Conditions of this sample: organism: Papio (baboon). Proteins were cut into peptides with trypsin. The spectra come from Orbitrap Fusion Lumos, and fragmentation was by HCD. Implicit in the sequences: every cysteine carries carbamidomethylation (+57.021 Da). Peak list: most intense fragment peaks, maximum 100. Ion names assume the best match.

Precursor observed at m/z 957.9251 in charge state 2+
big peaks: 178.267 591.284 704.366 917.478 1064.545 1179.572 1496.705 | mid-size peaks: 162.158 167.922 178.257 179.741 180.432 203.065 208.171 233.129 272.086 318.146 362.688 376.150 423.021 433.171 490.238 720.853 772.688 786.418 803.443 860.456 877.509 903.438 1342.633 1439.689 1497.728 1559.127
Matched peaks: {"917.48": "y9", "1064.55": "y10", "1179.57": "y11", "704.37": "y6", "591.28": "y5", "1496.71": "y14", "860.46": "y8", "1439.69": "y13", "433.17": "int GPYD", "490.24": "y4", "376.15": "int PYD", "272.09": "b3-H2O", "1342.63": "y12", "318.15": "int GPY", "803.44": "y7", "203.07": "b2"}
First choice: SDSEGPYDFGGVLTNSNR (confidence 99%)
Mods: none; Molecular formula: C80H119N23O32; Monoisotopic mass: 1913.8391 Da; Error: -1.8 ppm; Share of listed intensity explained: 67%; Bond coverage: 12 of 17; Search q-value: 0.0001; Precursor neutral mass: 1913.836 Da; Residues the ladder does not order: S1-D2, S3-E4, N15-R18